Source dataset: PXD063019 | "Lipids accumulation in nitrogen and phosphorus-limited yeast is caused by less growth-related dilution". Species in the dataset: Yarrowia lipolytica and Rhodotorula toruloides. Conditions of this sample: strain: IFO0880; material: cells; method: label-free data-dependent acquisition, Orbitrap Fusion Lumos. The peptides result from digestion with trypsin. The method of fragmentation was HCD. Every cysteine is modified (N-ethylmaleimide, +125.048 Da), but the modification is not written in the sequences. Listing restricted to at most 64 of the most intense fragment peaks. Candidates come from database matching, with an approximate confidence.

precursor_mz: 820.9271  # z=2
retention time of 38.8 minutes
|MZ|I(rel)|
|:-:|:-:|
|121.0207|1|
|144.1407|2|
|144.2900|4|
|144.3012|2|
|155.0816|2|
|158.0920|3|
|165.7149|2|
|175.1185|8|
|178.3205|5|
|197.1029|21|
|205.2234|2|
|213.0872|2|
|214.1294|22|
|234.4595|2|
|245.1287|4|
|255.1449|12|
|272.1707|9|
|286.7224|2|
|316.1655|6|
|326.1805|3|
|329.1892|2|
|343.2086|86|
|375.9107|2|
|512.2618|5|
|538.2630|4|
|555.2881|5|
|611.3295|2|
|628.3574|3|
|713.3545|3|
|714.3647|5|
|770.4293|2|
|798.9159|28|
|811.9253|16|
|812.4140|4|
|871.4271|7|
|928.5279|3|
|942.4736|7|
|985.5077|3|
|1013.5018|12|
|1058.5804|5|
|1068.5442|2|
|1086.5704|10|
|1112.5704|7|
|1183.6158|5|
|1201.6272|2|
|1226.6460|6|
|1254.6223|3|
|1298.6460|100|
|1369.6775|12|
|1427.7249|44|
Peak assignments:
158.09	y(1)-NH3
175.12	y(1)
197.10	b(2)-NH3
213.09	internal-PD
214.13	b(2)
245.13	internal-PF
255.14	y(2)-NH3
272.17	y(2)
316.17	internal-PFA
326.18	y(3)-NH3
343.21	y(3)
512.26	b(5)-NH3
538.26	y(5)-NH3
555.29	y(5)
611.33	b(6)-NH3
628.36	b(6)
713.35	y(7)
714.36	y(15)++
770.43	b(8)
811.93	precursor-H2O++
812.41	precursor-NH3++
871.43	y(9)
942.47	y(10)
985.51	b(11)
1013.50	y(11)
1068.54	b(12)-H2O
1086.57	b(12)
1112.57	y(12)
1183.62	b(13)
1298.65	b(14)
1369.68	b(15)
1427.72	y(15)
Putative IDs:
1. GRPFAVAAGTGTPDAPR, 99%
PTMs: none | Molecular formula: C71H113N23O22 | Calculated mass: 1639.8431 Da | Mass error: -2.1 ppm | Share of listed intensity explained: 85% | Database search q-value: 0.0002 | From protein: U3 small nucleolar RNA-associated protein 4 (FGENESH: predicted gene_1.695, A0A0K3C5A3) | Protein positions: 516-532 | Organism: Rhodotorula toruloides | Observed mass: 1639.840 Da